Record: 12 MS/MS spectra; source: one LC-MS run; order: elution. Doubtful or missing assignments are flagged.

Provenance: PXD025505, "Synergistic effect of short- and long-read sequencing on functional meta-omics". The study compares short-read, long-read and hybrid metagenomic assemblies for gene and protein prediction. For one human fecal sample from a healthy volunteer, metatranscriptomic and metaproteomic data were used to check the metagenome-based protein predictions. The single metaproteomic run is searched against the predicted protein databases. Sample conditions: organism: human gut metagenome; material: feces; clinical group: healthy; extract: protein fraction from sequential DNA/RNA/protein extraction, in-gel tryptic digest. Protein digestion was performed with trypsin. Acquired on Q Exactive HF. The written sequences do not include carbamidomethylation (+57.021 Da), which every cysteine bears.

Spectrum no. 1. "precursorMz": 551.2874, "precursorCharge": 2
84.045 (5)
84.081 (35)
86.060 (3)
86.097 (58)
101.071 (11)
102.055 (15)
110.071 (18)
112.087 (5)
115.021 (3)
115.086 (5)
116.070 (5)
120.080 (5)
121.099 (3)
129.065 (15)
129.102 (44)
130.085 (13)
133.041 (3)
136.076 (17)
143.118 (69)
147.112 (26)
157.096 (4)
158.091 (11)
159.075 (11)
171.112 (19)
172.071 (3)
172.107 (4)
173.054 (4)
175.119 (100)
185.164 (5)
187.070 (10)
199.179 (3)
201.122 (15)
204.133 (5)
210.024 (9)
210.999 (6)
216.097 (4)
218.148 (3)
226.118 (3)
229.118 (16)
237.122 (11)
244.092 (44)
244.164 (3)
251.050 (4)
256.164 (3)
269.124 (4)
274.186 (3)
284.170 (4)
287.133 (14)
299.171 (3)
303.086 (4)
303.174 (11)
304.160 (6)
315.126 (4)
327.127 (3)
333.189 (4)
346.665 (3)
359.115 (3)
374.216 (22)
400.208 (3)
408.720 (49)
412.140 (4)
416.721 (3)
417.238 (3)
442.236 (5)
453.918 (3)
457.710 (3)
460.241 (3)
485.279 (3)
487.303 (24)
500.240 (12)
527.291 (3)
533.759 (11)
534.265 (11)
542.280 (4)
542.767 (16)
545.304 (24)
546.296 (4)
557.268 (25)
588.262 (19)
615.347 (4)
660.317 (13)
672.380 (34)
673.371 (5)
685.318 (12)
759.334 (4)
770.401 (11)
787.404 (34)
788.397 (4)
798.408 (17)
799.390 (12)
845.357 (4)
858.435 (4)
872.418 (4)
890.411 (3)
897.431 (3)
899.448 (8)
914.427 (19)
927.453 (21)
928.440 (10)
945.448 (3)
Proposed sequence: GVQ(deam)RNEIER, near certain
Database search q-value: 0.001 | Observed mass: 1100.560 Da
Peak annotations: 84.045: imm. E-H2O, 86.097: imm. L/I, 102.055: imm. E, 112.087: imm. R-NH3, 129.102: a2, 157.096: b2, 158.091: y1-NH3, 175.119: y1, 287.133: y2-NH3, 304.160: y2, 400.208: y6-NH3^2, 408.720: y6^2, 417.238: y3, 442.236: b4, 542.280: precursor-H2O^2, 542.767: precursor-NH3^2, 546.296: y4, 685.318: b6, 798.408: b7, 927.453: b8, 928.440: y7-NH3

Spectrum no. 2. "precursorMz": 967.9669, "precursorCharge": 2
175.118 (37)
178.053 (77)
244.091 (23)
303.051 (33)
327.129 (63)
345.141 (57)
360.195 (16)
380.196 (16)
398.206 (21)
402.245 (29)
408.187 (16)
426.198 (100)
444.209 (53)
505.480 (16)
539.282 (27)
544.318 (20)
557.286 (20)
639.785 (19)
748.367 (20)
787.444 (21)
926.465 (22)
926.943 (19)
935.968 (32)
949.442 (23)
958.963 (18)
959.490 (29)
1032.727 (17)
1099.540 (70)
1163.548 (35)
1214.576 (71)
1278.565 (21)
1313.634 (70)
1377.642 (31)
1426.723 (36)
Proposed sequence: ENTVIVDGM(ox)GDKDAIANR via the M+1 peak, near certain
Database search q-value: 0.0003 | Observed mass: 1933.919 Da (M+1 peak)
Peak annotations: 175.118: y1, 244.091: b2, 327.129: b3-H2O, 345.141: b3, 360.195: y3, 426.198: b4-H2O, 444.209: b4, 539.282: b5-H2O, 544.318: y5, 557.286: b5, 639.785: y12^2, 787.444: y7, 958.963: precursor-NH3^2, 959.490: y9, 1099.540: y11-CH4SO, 1163.548: y11, 1214.576: y12-CH4SO, 1278.565: y12, 1313.634: y13-CH4SO, 1377.642: y13, 1426.723: y14-CH4SO

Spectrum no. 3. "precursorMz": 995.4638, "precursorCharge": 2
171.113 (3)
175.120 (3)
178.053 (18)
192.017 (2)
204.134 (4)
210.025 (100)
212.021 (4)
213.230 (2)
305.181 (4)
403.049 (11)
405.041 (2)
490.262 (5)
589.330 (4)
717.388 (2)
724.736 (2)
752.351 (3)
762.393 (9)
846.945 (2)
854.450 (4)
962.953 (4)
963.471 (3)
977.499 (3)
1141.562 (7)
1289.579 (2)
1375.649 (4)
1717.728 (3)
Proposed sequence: AVTDAGWM(ox)TADHQVGQTGK via the M+1 peak, very likely
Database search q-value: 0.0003 | Observed mass: 1988.913 Da (M+1 peak)
Peak annotations: 171.113: b2, 204.134: y2, 305.181: y3, 490.262: y5, 589.330: y6, 717.388: y7, 854.450: y8, 1141.562: y11

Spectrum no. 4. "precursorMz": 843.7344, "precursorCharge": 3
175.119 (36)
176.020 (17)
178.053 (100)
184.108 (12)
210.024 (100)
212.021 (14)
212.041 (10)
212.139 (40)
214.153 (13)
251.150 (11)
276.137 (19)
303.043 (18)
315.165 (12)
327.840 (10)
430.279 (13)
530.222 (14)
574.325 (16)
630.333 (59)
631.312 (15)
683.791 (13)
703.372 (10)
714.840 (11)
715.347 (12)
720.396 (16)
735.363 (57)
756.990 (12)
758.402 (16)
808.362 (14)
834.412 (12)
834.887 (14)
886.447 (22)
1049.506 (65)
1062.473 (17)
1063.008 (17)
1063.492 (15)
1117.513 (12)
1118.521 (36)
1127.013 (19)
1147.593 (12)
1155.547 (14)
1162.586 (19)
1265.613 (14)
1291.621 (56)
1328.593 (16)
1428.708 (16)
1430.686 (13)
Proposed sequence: M(ox)KETSSTFTAHEIYQQPATWR via the M+1 peak, very likely
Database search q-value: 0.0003 | Observed mass: 2528.181 Da (M+1 peak)
Peak annotations: 175.119: y1, 212.139: b2-CH4SO, 276.137: b2, 630.333: y5, 683.791: b12^2, 714.840: y11^2, 715.347: y11^2+i, 758.402: y6, 886.447: y7, 1049.506: y8, 1118.521: y19-NH3^2, 1127.013: y19^2, 1162.586: y9, 1291.621: y10, 1428.708: y11

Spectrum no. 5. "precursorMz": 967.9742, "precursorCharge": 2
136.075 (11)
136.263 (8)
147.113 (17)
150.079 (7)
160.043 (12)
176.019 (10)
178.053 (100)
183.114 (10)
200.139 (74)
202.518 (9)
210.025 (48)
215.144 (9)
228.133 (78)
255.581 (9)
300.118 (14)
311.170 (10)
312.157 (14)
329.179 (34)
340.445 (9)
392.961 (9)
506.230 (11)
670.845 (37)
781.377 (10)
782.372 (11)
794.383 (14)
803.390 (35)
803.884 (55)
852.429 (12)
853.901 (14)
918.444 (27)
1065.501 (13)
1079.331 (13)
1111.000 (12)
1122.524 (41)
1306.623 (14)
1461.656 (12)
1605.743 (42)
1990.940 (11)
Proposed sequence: NITPSDALGFHYTQGANK via the M+1 peak, very likely
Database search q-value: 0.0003 | Observed mass: 1933.934 Da (M+1 peak)
Peak annotations: 136.075: imm. Y, 147.113: y1, 200.139: a2, 228.133: b2, 300.118: int. PSD, 311.170: b3-H2O, 312.157: b3-NH3, 329.179: b3, 781.377: y7, 794.383: y15-H2O^2, 803.390: y15^2, 853.901: y16^2, 918.444: y8, 1065.501: y9, 1122.524: y10, 1306.623: y12, 1605.743: y15

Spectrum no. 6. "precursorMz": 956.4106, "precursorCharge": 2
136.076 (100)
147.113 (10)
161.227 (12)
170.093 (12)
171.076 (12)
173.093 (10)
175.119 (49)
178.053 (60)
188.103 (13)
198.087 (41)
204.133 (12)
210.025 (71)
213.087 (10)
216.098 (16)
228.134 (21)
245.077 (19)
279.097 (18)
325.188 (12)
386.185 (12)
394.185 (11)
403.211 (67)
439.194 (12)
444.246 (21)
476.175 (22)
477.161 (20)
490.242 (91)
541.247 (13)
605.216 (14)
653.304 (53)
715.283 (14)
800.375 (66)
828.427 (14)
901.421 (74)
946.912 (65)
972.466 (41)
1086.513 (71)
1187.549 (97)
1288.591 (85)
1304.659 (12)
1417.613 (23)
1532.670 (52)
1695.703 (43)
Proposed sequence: QSYDETTNATFYSPMR via the M+1 peak, near certain
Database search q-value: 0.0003 | Observed mass: 1910.807 Da (M+1 peak)
Peak annotations: 136.076: imm. Y, 173.093: int. AT, 175.119: y1, 188.103: a2, 198.087: b2-H2O, 216.098: b2, 245.077: int. DE, 279.097: int. YD, 386.185: y3-NH3, 403.211: y3, 476.175: b4-H2O, 477.161: b4-NH3, 490.242: y4, 605.216: b5-H2O, 653.304: y5, 800.375: y6, 901.421: y7, 946.912: precursor-H2O^2, 972.466: y8, 1086.513: y9, 1187.549: y10, 1288.591: y11, 1532.670: y13, 1695.703: y14

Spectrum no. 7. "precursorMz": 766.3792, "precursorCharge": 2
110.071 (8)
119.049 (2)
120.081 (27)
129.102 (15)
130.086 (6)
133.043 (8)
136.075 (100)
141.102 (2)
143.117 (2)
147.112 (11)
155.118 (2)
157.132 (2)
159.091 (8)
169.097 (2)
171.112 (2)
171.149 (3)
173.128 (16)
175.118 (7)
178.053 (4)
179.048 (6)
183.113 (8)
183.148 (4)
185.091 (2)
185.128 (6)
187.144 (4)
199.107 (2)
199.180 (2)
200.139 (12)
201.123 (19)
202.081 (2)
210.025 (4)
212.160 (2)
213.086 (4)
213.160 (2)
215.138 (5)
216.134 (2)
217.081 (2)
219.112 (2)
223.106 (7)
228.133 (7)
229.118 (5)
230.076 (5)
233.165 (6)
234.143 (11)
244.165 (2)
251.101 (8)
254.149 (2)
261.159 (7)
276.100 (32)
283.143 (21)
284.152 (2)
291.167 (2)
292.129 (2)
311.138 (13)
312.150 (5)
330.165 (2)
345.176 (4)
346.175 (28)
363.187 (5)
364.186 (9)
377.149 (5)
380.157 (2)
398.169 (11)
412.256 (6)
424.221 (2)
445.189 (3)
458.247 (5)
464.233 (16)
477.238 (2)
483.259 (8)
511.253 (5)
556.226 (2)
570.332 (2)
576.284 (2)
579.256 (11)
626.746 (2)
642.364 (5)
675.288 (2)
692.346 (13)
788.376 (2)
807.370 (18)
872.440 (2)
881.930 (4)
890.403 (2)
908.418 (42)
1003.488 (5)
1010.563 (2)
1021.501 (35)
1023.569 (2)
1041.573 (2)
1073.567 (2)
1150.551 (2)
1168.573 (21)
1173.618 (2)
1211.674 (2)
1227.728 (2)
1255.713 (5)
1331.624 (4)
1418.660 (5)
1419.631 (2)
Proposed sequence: LSEN(deam)TEKVTNPGNK, toss-up
Observed mass: 1530.744 Da
Peak annotations: 129.102: y1-H2O, 130.086: y1-NH3, 147.112: y1, 173.128: a2, 183.113: b2-H2O, 201.123: b2, 261.159: y2, 312.150: b3-H2O, 330.165: b3, 445.189: b4, 675.288: b6, 1003.488: b9, 1331.624: y12, 1418.660: y13

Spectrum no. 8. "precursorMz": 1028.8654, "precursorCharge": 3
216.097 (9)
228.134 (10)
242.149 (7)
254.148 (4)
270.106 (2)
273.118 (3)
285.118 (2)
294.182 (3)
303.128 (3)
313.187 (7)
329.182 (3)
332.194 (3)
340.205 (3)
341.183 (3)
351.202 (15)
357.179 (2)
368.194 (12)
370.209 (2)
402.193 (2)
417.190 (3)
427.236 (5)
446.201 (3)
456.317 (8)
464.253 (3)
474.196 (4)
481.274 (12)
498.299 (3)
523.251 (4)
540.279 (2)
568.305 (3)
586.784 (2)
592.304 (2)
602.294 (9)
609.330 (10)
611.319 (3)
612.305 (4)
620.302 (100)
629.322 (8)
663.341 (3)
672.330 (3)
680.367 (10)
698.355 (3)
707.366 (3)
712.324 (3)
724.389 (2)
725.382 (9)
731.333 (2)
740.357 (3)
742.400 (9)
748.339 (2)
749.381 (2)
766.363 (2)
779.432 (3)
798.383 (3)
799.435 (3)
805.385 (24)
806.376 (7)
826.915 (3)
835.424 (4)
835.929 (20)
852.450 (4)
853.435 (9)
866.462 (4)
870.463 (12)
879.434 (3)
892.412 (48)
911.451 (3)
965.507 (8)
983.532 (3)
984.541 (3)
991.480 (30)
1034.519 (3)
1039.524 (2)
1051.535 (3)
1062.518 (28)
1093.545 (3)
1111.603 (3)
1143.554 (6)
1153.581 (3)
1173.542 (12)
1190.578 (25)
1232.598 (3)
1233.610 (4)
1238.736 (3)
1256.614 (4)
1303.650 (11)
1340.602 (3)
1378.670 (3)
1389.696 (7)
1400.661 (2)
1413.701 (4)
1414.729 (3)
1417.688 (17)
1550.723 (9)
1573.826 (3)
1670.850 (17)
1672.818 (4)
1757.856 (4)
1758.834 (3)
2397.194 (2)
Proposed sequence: LNTTQALGALQSQSPGVNIQAVSGQPGDGFK via the M+1 peak, very likely
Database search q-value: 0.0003 | Observed mass: 3083.574 Da (M+1 peak)
Peak annotations: 216.097: int. NT, 228.134: b2, 242.149: int. LQ, 254.148: int. PGV, 270.106: int. PGD, 273.118: int. SGQ, 285.118: int. SQS-H2O, 294.182: y2, 303.128: int. SQS, 313.187: int. QAL, 329.182: b3, 341.183: int. SPGV, 351.202: y3, 368.194: int. PGVN, 370.209: int. QALG, 474.196: int. PGDGF, 481.274: int. PGVNI, 523.251: y5, 540.279: b5-H2O, 586.784: y12-H2O^2, 602.294: y6-H2O, 609.330: int. PGVNIQ, 611.319: b6-H2O, 612.305: b6-NH3, 620.302: y6, 629.322: b6, 724.389: b7-H2O, 725.382: b7-NH3, 731.333: y7-NH3, 742.400: b7, 799.435: b8, 805.385: y8, 826.915: y17-H2O^2, 835.929: y17^2, 852.450: b9-H2O, 853.435: b9-NH3, 870.463: b9, 879.434: y18^2, 892.412: y9, 991.480: y10, 1062.518: y11, 1111.603: b11, 1173.542: y12-NH3, 1190.578: y12, 1303.650: y13, 1400.661: y14-NH3, 1417.688: y14, 1670.850: y17, 1757.856: y18

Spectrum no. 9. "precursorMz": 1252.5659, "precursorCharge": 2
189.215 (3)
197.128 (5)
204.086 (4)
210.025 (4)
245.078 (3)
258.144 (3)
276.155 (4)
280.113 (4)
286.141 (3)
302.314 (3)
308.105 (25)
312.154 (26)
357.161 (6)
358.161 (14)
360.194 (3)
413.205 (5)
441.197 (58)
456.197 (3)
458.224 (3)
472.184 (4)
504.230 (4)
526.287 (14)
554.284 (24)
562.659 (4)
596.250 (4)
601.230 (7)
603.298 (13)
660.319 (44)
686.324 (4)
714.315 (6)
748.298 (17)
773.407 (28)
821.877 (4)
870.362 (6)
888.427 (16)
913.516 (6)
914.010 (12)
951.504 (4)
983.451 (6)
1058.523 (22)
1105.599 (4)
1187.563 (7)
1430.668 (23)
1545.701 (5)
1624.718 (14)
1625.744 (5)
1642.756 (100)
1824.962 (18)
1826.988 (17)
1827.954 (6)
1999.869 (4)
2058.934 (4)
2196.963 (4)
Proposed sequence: FCPVDEIPDGWEGLDIGPETEK via the M+1 peak, near certain
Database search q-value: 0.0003 | Observed mass: 2503.117 Da (M+1 peak)
Peak annotations: 197.128: int. PV, 245.078: int. DE, 258.144: y2-H2O, 276.155: y2, 280.113: a2, 286.141: int. GLD, 308.105: b2, 312.154: int. PVD, 357.161: int. CPV, 358.161: int. DEI, 441.197: int. PVDE, 472.184: int. CPVD, 504.230: b4, 554.284: int. PVDEI, 603.298: y5, 660.319: y6, 748.298: b6, 773.407: y7, 821.877: y15^2, 888.427: y8, 1058.523: y10, 1187.563: y11, 1430.668: y13, 1545.701: y14, 1624.718: y15-H2O, 1625.744: y15-NH3, 1642.756: y15

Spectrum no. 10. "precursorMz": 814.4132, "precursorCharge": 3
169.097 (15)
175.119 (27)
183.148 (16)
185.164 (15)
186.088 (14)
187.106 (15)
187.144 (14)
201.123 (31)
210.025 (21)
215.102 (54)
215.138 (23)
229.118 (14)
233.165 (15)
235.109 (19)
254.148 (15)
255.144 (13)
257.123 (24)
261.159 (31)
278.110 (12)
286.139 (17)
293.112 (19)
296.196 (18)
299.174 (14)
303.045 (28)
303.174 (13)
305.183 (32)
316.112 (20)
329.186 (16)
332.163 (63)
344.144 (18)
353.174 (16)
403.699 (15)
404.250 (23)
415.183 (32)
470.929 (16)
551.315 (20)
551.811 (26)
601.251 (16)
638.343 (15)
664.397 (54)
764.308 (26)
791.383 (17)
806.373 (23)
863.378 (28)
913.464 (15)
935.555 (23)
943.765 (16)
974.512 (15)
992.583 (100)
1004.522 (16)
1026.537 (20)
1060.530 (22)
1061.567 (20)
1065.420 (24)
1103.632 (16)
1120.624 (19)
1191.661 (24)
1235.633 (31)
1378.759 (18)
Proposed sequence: VDEAYDAVSDIAAQGGTILFVGTK via the M+1 peak, near certain
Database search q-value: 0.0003 | Observed mass: 2440.218 Da (M+1 peak)
Peak annotations: 187.106: a2, 215.102: b2, 257.123: int. AQG, 286.139: int. DAV, 305.183: y3, 316.112: int. DEA, 344.144: b3, 404.250: y4, 415.183: b4, 551.315: y5, 551.811: y11-H2O^2, 664.397: y6, 764.308: b7, 863.378: b8, 935.555: y9, 992.583: y10, 1004.522: y20-H2O^2, 1065.420: b10, 1120.624: y11, 1191.661: y12

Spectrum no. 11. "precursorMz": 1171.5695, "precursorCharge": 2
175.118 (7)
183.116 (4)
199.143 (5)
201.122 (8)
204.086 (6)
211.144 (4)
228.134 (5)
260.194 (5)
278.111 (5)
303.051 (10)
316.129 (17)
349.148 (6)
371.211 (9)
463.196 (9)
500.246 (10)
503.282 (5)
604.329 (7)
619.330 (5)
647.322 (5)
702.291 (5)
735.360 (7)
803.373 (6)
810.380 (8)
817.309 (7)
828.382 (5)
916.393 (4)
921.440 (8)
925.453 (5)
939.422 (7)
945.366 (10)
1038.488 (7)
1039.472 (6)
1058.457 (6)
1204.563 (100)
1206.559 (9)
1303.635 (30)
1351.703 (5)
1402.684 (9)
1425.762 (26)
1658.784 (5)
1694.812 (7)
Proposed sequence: ALWEFYEVVPGEWMTDQIK via the M+1 peak, near certain
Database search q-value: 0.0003 | Observed mass: 2341.124 Da (M+1 peak)
Peak annotations: 199.143: int. VV, 260.194: y2, 316.129: int. WE, 371.211: b3, 463.196: int. WEF, 500.246: b4, 503.282: y4, 604.329: y5, 647.322: b5, 702.291: int. PGEWMT, 735.360: y6, 810.380: b6, 921.440: y7, 939.422: b7, 1038.488: b8, 1204.563: y10, 1303.635: y11, 1402.684: y12, 1694.812: y14

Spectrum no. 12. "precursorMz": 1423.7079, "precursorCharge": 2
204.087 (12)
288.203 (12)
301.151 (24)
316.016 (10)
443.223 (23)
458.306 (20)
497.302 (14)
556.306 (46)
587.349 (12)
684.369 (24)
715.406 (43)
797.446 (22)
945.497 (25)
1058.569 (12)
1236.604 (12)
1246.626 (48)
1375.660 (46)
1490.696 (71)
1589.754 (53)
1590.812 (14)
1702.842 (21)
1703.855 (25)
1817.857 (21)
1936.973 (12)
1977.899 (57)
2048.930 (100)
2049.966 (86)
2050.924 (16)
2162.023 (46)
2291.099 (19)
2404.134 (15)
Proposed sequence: TAQAALQIACDLVDEGMITEQEAVLR via the M+1 peak, near certain
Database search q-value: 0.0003 | Observed mass: 2845.401 Da (M+1 peak)
Peak annotations: 288.203: y2, 301.151: b3, 443.223: b5, 458.306: y4, 556.306: b6, 587.349: y5, 684.369: b7, 715.406: y6, 797.446: b8, 945.497: y8, 1058.569: y9, 1246.626: y11, 1375.660: y12, 1490.696: y13, 1589.754: y14, 1702.842: y15, 1703.855: y15+i, 1817.857: y16, 1977.899: y17, 2048.930: y18, 2162.023: y19